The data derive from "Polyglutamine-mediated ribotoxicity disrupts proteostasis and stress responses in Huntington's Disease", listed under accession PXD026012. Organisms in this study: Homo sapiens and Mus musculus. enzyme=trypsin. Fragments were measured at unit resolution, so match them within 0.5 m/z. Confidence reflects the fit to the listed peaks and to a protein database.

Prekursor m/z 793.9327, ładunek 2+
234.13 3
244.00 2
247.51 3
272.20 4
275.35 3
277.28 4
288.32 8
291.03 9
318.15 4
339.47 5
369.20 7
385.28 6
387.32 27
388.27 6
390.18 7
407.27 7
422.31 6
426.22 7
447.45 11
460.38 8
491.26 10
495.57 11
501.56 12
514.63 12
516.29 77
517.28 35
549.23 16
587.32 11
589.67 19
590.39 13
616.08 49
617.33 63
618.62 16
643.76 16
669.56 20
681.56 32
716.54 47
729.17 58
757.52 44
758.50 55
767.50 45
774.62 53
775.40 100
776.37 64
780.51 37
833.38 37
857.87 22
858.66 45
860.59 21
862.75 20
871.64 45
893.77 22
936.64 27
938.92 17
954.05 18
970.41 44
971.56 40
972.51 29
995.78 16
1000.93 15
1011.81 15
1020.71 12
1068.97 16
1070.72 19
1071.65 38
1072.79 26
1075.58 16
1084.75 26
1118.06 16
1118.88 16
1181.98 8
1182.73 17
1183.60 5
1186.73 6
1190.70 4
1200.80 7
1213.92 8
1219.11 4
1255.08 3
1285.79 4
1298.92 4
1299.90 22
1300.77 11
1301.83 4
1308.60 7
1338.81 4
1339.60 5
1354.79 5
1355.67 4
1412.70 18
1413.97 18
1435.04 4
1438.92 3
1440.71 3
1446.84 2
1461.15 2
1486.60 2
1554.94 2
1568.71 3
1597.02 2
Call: [+43.0058]-EIC[+57.0215]AVLAAVTEVIR (prob. 90%)
Mods: carbamylation on the N-terminus and carbamidomethylation on C3
Formula: C68H119N19O22S
Mass error: +0.7 ppm
Matched peaks:
  288.32 y2 +IR
  387.32 y3 +V
  516.29 y4 +E
  617.33 y5 +T
  716.54 y6 +V
  858.66 y8 +AA
  971.56 y9 +L
  1070.72 y10 +V
  616.08 b5
  729.17 b6 +L
  871.64 b8 +AA
  970.41 b9 +V
  1071.65 b10 +T
  1200.80 b11 +E
  1299.90 b12 +V
  1412.70 b13 +I
  369.20 y3-H2O
  1182.73 b11-H2O
  388.27 y3 M+1
  972.51 y9 M+1
  1072.79 b10 M+1
  1183.60 b11-H2O M+1
  1300.77 b12 M+1